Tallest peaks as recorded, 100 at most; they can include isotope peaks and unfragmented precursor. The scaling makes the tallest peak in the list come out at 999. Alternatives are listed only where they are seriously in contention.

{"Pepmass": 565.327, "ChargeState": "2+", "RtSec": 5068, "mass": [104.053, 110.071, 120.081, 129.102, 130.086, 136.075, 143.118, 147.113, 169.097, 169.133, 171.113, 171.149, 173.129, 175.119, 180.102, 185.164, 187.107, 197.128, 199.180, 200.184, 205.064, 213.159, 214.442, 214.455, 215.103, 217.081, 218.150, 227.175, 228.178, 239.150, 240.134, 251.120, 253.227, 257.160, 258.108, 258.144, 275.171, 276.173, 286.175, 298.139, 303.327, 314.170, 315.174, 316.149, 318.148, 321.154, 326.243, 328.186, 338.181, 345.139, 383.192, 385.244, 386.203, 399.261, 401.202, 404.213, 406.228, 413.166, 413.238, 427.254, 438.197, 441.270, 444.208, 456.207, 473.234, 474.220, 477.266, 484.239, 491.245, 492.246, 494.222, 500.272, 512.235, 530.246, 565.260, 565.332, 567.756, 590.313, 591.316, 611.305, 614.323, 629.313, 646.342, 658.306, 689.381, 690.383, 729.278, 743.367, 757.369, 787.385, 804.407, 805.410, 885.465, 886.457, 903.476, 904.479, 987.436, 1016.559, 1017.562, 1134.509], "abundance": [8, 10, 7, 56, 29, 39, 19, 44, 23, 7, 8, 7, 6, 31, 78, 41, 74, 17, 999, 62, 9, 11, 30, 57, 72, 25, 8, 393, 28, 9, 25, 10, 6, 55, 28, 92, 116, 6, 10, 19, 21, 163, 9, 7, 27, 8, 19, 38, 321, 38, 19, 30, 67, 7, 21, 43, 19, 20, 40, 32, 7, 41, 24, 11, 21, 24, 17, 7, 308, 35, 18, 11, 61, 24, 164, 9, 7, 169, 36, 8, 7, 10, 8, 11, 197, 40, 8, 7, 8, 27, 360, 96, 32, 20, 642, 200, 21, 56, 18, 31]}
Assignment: LLVDVVSEQK
Estimated probability: 99%
Theoretical neutral mass: 1128.6390 Da; Explained intensity: 79%; Measured neutral mass: 1128.639 Da; Residues whose order the peaks leave open: none
Peak labels:
129.102 y(1)-H2O
130.086 y(1)-NH3
147.113 y(1)
169.097 internal VS-H2O
185.164 internal LV-CO
187.107 internal VS
199.180 a(2)
200.184 a(2) isotope
213.159 internal LV
215.103 internal VD
217.081 internal SE
227.175 b(2)
228.178 b(2) isotope
257.160 y(2)-H2O
258.108 internal EQ
258.144 y(2)-NH3
275.171 y(2)
276.173 y(2) isotope
286.175 internal VVS
298.139 internal VSE-H2O
314.170 internal VDV
315.174 internal VDV isotope
316.149 internal VSE
326.243 b(3)
328.186 internal LVD
345.139 internal SEQ
386.203 y(3)-H2O
401.202 internal DVVS
404.213 y(3)
413.238 internal VDVV
427.254 internal LVDV
441.270 b(4)
444.208 internal VSEQ
473.234 y(4)-H2O
474.220 y(4)-NH3
491.245 y(4)
492.246 y(4) isotope
500.272 y(9)-NH3++
590.313 y(5)
591.316 y(5) isotope
689.381 y(6)
690.383 y(6) isotope
787.385 y(7)-NH3
804.407 y(7)
805.410 y(7) isotope
885.465 y(8)-H2O
886.457 y(8)-NH3
903.476 y(8)
904.479 y(8) isotope
1016.559 y(9)
1017.562 y(9) isotope

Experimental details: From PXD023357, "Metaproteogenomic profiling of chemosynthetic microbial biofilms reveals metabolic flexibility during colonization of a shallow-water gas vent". Sample details: organism: microbial mat metagenome (Epsilon- and Gammaproteobacteria); material: filamentous microbial biofilm; setting: shallow-water marine gas vent, about 3 m depth; extract: total protein, Laemmli buffer and urea, in-gel trypsin digest; method: label-free nanoLC-MS/MS, C18, Q Exactive HF, data-dependent acquisition. Protein digestion was performed with trypsin.